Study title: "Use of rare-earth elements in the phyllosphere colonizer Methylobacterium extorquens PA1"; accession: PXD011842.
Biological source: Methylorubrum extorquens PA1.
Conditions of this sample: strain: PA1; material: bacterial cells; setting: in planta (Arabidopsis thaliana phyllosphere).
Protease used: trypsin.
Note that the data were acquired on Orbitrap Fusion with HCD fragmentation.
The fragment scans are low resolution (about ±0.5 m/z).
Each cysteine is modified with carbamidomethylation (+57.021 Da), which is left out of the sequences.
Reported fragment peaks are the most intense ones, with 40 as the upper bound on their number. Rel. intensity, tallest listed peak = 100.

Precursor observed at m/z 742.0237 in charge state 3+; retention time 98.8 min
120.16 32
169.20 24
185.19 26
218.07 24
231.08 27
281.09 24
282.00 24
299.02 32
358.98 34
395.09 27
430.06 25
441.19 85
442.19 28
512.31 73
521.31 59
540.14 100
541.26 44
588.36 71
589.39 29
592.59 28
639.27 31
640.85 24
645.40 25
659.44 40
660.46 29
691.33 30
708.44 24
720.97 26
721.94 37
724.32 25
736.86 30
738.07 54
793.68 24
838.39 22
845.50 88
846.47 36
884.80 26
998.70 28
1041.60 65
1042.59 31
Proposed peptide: (-17.03)-QVDDVVLGCVDPVGEAGGDIAR
ID confidence: firm
Next best: n/a
Molecular formula: C93H150N26O35S
Calculated monoisotopic mass: 2223.0478 Da
Precursor mass error: +0.7 ppm
Matched intensity: 62%
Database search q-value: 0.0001
Explained peaks: 588.36: y6 | 659.44: y7 | 395.09: y8++ | 845.50: y9 | 1041.60: y11 | 521.31: y11++ | 708.44: y14++ | 736.86: y15++ | 793.68: y16++ | 441.19: b4 | 540.14: b5 | 639.27: b6 | 592.59: b11++ | 640.85: b12++ | 998.70: y20-H2O++ | 838.39: b17-H2O++ | 724.32: a7 | 442.19: b4 13C | 541.26: b5 13C | 589.39: y6 13C | 846.47: y9 13C | 1042.59: y11 13C